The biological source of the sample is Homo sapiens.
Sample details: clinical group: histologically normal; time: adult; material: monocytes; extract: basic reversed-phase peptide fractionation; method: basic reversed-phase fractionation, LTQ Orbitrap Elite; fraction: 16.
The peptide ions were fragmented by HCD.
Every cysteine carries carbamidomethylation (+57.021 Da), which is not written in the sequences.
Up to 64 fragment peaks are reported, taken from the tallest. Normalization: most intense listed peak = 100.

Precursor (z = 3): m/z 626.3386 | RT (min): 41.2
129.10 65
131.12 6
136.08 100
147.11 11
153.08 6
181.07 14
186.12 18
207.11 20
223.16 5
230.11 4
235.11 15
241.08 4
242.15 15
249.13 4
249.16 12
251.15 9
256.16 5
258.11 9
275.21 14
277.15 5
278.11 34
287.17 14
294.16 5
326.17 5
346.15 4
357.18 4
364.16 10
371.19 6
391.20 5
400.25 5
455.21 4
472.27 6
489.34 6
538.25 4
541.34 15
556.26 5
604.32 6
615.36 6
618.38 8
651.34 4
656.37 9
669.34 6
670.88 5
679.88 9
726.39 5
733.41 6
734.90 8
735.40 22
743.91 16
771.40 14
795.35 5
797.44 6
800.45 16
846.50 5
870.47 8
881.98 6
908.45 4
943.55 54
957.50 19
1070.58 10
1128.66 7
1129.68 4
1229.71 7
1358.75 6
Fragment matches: 129.10 (y1-H2O) | 136.08 (imm. Y) | 147.11 (y1) | 186.12 (internal GK) | 230.11 (internal QE-CO) | 242.15 (internal LQ) | 249.16 (internal YL-CO) | 258.11 (internal QE) | 275.21 (y2) | 277.15 (internal YL) | 278.11 (b2) | 287.17 (internal TGK) | 326.17 (internal PLD) | 371.19 (internal LQE) | 391.20 (b3) | 455.21 (internal PLDE) | 472.27 (y8++) | 489.34 (y4) | 556.26 (internal PLDET) | 615.36 (y11++) | 618.38 (y5) | 669.34 (internal PLDETL) | 670.88 (y12-H2O++) | 679.88 (y12++) | 733.41 (y6) | 734.90 (y13-H2O++) | 735.40 (y13-NH3++) | 743.91 (y13++) | 800.45 (y14++) | 846.50 (y7) | 881.98 (y15++) | 943.55 (y8) | 1128.66 (y10) | 1229.71 (y11) | 1358.75 (y12)
Peptide: [Carbamyl]-AYLQETGKPLDETLKK
Chance of being right: 0.99
Modified residues: carbamylation on the N-terminus
Matched intensity: 69%
Bond coverage: 13 of 15
Source protein: Annexin A1 (ANXA1, P04083)
Residues: 83-98
Protein's organism: Homo sapiens
Neutral mass: 1875.994 Da
Order not shown by the fragments: G7-K8, T13-L14